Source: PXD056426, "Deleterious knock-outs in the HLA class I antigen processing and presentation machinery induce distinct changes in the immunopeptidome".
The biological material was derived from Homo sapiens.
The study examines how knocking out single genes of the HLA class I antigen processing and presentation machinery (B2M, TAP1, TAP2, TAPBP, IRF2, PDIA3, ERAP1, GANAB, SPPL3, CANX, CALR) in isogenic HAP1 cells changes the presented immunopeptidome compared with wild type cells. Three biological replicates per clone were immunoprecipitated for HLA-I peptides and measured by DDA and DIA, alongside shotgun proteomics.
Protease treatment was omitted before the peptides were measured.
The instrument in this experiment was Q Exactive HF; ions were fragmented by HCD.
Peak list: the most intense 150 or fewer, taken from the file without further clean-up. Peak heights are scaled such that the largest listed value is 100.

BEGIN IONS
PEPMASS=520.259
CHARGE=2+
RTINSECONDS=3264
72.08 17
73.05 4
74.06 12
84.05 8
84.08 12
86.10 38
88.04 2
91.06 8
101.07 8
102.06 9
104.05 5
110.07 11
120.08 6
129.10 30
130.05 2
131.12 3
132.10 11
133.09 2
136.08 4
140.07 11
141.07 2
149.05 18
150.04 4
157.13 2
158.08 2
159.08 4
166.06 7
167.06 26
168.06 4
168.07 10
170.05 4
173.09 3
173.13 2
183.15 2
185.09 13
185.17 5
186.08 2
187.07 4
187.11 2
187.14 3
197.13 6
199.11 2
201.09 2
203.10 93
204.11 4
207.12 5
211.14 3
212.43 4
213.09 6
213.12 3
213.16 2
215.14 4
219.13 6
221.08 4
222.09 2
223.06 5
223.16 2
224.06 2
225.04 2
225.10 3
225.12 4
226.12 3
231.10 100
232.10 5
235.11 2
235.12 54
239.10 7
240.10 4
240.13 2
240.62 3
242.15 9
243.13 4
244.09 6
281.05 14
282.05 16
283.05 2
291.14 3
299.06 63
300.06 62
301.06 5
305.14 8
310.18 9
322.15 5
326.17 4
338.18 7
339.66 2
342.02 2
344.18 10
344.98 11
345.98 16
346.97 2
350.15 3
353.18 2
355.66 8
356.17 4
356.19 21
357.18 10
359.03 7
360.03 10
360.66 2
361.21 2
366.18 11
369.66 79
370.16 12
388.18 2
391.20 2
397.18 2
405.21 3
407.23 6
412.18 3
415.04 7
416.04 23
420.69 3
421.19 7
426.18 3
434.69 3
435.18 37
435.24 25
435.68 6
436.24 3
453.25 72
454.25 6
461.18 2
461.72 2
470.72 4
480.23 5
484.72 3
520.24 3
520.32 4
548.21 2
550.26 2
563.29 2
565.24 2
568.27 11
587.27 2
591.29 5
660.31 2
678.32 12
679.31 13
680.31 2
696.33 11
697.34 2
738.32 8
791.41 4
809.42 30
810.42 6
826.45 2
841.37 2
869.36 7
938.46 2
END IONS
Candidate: TELQDPHSL
Confidence: almost certain, 99%
Elemental formula: C44H70N12O17 | Monoisotopic mass: 1038.4982 Da | Bonds covered: 8 of 8 | Measured neutral mass: 1038.503 Da
What each peak is: y(1) (132.10), y(2) (219.13), y(3) (356.19), y(4) (453.25), y(5) (568.27), y(6) (696.33), y(7) (809.42), y(7)^2 (405.21), y(8) (938.46), b(2) (231.10), b(3) (344.18), b(5) (587.27), y(3)-H2O (338.18), y(4)-H2O (435.24), y(5)-H2O (550.26), y(6)-H2O (678.32), y(6)-NH3 (679.31), y(6)-H2O^2 (339.66), y(7)-H2O (791.41), b(2)-H2O (213.09), b(3)-H2O (326.17), a(1) (74.06), a(2) (203.10), int. PHS (322.15), int. DPH (350.15), int. LQD (357.18), immonium E-H2O (84.05), immonium L/I (86.10), immonium D (88.04), immonium Q (101.07), immonium E (102.06), immonium H (110.07), a(2) iso1 (204.11), b(2) iso1 (232.10), y(4)-H2O iso1 (436.24), y(4) iso1 (454.25), y(6)-NH3 iso1 (680.31), y(6) iso1 (697.34), y(7) iso1 (810.42)